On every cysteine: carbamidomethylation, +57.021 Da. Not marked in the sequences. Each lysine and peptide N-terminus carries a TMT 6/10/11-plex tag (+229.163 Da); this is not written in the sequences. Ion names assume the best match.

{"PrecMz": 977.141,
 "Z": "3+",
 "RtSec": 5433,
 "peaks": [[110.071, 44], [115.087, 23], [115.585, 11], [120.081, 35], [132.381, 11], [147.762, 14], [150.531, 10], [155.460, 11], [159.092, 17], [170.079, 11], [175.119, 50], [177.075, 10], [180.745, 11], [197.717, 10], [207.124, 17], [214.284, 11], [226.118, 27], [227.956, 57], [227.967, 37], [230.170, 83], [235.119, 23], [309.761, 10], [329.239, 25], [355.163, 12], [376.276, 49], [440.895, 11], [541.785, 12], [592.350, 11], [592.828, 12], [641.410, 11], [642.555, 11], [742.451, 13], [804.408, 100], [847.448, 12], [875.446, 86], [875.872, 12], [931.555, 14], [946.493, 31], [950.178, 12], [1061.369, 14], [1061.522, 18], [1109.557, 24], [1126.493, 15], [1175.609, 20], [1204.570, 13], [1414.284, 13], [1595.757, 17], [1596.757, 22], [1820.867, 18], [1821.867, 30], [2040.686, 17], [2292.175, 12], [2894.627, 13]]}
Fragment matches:
175.119  y1
946.493  y7
1061.522  y8
1595.757  y12
1820.867  y14
329.239  b1
804.408  b5
875.446  b6
1109.557  b8
847.448  a6
355.163  internal PQE
110.071  imm H
159.092  imm W
230.170  tag ion
1596.757  y12 isotope
1821.867  y14 isotope
Peptide candidates:
* VWSSDAPHPQEEYLDCLWAQIR, probability 90%
Elemental formula: C129[13C]4H194N33[15N]O39S
Explained intensity: 48%
Backbone bonds with an ion: 8 of 21
From protein: Nuclear cap-binding protein subunit 1 (Cbp80, Q7K4N3)
Location: 219-240
Protein's organism: Drosophila melanogaster
Observed mass: 2928.401 Da
Order not shown by the fragments: W2-D5, P7-H8, P9-Q10, E11-L14, C16-I21

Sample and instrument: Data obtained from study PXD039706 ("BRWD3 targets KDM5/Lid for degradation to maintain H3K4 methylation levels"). The biological source of the sample is Drosophila melanogaster. The sample: material: embryos; time: 18-24 h after egg laying; extract: anti-HA immunoprecipitation; mixed conditions: BRWD3-HA IP and Oregon-R control IP, 3 replicates each. Proteins were proteolysed with trypsin. Instrument = Orbitrap Fusion; fragmentation = HCD.